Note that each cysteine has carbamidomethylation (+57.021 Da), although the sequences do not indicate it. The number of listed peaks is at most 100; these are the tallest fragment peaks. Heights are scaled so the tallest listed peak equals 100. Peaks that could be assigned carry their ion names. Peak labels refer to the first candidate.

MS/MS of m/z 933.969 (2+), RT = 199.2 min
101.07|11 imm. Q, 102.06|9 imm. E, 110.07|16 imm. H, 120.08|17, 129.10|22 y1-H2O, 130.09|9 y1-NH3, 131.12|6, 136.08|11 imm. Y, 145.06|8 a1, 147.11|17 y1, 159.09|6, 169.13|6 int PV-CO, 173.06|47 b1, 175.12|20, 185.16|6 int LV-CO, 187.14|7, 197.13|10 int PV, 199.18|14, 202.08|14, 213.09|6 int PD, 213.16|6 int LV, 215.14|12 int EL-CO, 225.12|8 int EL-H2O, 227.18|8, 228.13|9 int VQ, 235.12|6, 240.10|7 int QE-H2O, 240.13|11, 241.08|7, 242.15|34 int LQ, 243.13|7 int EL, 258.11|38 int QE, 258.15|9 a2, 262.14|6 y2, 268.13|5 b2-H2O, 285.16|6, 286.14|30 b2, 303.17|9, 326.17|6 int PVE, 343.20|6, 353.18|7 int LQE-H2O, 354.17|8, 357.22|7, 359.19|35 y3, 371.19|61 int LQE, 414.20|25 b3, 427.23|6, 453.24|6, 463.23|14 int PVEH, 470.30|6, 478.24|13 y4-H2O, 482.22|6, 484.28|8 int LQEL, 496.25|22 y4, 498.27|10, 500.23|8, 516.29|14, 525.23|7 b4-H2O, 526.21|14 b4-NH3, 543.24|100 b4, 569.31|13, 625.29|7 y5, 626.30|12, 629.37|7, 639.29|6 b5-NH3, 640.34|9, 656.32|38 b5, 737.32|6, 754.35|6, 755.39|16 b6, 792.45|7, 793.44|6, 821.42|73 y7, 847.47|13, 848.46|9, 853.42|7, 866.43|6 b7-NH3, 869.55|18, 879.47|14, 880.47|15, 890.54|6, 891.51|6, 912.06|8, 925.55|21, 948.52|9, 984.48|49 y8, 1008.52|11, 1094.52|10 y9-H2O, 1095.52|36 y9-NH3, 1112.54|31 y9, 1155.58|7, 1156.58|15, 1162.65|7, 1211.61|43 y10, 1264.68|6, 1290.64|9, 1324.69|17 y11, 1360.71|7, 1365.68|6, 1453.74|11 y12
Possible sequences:
1. (+43.01)-ELQELVQYPVEHPDK | very high
Calculated monoisotopic mass: 1865.9159 Da | Share of listed intensity explained: 68% | Cleavages seen: 13 of 14 | Protein: Transitional endoplasmic reticulum ATPase (VCP, P55072) | Location: 488-502 | Organism: Homo sapiens | Neutral mass: 1865.923 Da | Residues the ladder does not order: P9-V10

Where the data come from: The specimen is from Homo sapiens. The sample: material: cell line; strain: SNU119. The enzyme used for digestion was trypsin. Fragmented using HCD.